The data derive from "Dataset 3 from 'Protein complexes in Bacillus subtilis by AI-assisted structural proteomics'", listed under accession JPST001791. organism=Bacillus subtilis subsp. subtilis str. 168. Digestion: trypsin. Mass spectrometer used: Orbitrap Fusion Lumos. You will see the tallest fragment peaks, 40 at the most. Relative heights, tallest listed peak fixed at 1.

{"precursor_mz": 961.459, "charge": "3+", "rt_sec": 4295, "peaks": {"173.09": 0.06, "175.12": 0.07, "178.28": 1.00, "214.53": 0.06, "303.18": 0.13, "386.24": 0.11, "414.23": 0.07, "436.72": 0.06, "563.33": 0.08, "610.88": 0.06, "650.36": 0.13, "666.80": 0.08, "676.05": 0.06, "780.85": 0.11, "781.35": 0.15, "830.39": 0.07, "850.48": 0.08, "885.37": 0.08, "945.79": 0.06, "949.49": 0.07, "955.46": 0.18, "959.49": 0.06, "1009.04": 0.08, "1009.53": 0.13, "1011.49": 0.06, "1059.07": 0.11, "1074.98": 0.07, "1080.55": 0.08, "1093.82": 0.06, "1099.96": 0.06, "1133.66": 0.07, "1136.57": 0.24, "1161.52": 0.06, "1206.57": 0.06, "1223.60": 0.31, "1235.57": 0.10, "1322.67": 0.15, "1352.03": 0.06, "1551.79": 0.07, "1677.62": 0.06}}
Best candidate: TAAGLFDVSHM(ox)GEVEVSGNDSLSFLQR (0.90)
Mods: oxidation on M11 | Formula: C123H192N34O44S | Cleavages seen: 11 of 26 | Protein: Aminomethyltransferase (gcvT, P54378) | Position in protein: 42-68 | Taxon: Bacillus subtilis | Neutral mass: 2881.355 Da
Fragment assignments: 175.12 -> y1 +R | 303.18 -> y2 +Q | 563.33 -> y4 +FL | 650.36 -> y5 +S | 850.48 -> y7 +SL | 1136.57 -> y10 +GND | 1223.60 -> y11 +S | 1322.67 -> y12 +V | 173.09 -> b2 +TA | 414.23 -> b5 +AGL | 666.80 -> b13++ | 780.85 -> b15++ +VE | 830.39 -> b16++ +V | 1206.57 -> y11-NH3 | 386.24 -> a5 | 955.46 -> prec-H2O+++ | 781.35 -> b15++ isotope